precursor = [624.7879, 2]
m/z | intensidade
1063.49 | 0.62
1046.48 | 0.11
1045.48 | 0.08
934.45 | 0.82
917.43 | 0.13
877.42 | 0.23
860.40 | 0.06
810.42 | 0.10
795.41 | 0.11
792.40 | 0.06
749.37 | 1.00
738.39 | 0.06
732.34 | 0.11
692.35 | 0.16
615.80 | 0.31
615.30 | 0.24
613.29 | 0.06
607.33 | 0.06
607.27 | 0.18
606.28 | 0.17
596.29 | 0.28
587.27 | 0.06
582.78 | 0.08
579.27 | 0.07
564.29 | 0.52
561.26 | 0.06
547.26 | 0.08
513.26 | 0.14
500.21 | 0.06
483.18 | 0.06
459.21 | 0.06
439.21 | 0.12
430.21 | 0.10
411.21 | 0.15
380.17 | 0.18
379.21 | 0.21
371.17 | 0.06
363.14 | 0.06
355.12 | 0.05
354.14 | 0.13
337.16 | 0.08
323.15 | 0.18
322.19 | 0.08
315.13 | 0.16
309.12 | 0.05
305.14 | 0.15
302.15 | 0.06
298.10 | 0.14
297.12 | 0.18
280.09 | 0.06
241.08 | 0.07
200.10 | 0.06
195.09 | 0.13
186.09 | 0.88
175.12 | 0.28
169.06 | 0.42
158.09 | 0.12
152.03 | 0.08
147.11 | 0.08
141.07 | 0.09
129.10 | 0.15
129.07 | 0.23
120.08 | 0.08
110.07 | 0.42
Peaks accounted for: y1 +R 175.12; y2 +F 322.19; y3 +G 379.21; y5 +GQ 564.29; y6 +Q 692.35; y7 +G 749.37; y8 +Q 877.42; y9 +G 934.45; y10 +E 1063.49; b2 +GQ 186.09; b3 +E 315.13; b5 +GQ 500.21; y5-NH3 547.26; y7-NH3 732.34; y8-NH3 860.40; y9-NH3 917.43; y9-NH3++ 459.21; y10-H2O 1045.48; y11-H2O++ 587.27; b2-NH3 169.06; b3-H2O 297.12; b3-NH3 298.10; b4-H2O 354.14; b4-NH3 355.12; b5-NH3 483.18; a2 158.09; int GQGQ 371.17; imm F 120.08
Peptide candidates:
1. GQEGQGQGQGFR [99%]
Formula: C50H77N19O19 | Calculated monoisotopic mass: 1247.5643 Da | Intensity explained: 60% | Bond coverage: 9 of 11 | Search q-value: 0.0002 | Observed mass: 1247.561 Da | Residues the ladder does not order: G1-Q2, G8-Q9

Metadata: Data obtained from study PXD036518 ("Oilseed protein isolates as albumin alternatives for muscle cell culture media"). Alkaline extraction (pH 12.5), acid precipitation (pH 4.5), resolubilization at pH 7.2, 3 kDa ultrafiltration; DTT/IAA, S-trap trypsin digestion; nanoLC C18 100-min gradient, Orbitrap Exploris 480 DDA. The protease here was trypsin. The peptide ions were fragmented by HCD; the mass spectrometer was Orbitrap Exploris 480.